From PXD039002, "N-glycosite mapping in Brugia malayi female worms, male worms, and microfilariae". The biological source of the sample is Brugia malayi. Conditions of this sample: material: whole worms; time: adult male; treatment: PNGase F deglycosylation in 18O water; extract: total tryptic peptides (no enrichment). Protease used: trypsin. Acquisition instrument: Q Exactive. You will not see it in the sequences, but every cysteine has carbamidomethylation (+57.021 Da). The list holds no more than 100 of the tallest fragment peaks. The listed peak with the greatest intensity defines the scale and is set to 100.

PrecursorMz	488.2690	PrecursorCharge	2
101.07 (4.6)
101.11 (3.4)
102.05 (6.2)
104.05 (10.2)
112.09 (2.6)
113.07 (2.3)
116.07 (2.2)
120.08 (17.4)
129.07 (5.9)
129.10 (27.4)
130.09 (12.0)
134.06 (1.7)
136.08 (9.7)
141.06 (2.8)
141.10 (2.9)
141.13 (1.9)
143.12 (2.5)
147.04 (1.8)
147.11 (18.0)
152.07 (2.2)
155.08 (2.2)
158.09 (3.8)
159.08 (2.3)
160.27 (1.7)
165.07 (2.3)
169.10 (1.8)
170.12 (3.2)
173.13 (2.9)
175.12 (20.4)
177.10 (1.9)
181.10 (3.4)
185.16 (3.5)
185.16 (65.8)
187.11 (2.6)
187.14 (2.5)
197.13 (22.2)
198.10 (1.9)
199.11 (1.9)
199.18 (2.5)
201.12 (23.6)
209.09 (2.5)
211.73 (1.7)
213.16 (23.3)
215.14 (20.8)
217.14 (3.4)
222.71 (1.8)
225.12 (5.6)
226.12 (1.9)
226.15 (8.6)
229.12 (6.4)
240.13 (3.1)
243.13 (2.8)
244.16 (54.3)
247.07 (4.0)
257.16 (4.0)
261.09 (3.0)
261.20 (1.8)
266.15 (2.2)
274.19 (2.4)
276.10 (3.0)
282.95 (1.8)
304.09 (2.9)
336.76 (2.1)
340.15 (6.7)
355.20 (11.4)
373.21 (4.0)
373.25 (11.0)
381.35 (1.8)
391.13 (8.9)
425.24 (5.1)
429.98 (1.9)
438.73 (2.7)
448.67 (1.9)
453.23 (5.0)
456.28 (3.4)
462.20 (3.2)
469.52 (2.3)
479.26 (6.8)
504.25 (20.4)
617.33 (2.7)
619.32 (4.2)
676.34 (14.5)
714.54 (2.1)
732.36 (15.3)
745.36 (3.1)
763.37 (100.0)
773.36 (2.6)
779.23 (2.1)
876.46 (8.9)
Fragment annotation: 104.05 is imm. M; 112.09 is imm. R-NH3; 158.09 is y1-NH3; 175.12 is y1; 185.16 is a2; 213.16 is b2; 257.16 is y2-NH3; 274.19 is y2; 276.10 is int SGM; 304.09 is int GMD; 373.25 is y3; 391.13 is int SGMD; 438.73 is y8^2; 479.26 is prec-H2O^2; 619.32 is y5; 676.34 is y6; 745.36 is y7-H2O; 763.37 is y7; 876.46 is y8
ID: VLSGMDVVR - 0.99
Calculated monoisotopic mass: 974.5219 Da
Matched intensity: 41%
Cleavages seen: 7 of 8
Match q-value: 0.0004
Precursor neutral mass: 974.523 Da
Order taken from the database: M5-D6